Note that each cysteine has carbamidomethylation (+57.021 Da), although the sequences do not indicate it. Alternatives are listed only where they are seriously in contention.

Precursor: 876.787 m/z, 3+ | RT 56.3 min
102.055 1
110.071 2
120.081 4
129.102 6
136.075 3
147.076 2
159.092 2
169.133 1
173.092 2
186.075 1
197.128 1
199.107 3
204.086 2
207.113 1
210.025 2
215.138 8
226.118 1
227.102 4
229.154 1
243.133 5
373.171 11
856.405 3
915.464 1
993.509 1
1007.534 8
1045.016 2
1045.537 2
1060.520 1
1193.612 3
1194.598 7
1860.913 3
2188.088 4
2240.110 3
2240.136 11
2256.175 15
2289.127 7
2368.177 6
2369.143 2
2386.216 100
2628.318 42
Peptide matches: {"LEPTVIDEVRTGTYRQLFHPEQ": "90%"}
Modifications: none
Formula: C117H182N32O37
Calculated monoisotopic mass: 2627.3344 Da
Matched intensity: 79%
Cleavages seen: 7 of 21
Measured neutral mass: 2627.339 Da
Annotated peaks:
102.055 1 Imm-E
110.071 2 Imm-H
120.081 4 Imm-F
129.102 6 unknown
136.075 3 Imm-Y
147.076 2 y1
159.092 2 unknown
169.133 1 unknown
173.092 2 unknown
186.075 1 unknown
197.128 1 unknown
199.107 3 PT internal
204.086 2 unknown
207.113 1 unknown
210.025 2 unknown
215.138 8 a2
226.118 1 unknown
227.102 4 EP internal
229.154 1 unknown
243.133 5 b2
373.171 11 y3
856.405 3 unknown
915.464 1 unknown
993.509 1 unknown
1007.534 8 unknown
1045.016 2 y17^2
1045.537 2 unknown
1060.520 1 unknown
1193.612 3 y20^2
1194.598 7 unknown
1860.913 3 y15
2188.088 4 y18
2240.110 3 unknown
2240.136 11 unknown
2256.175 15 b19
2289.127 7 y19
2368.177 6 y20-H2O
2369.143 2 y20-NH3
2386.216 100 y20
2628.318 42 p

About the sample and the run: Origin (species): Mus musculus. A protease was not used on the sample before the peptides were measured. The instrument was Q Exactive.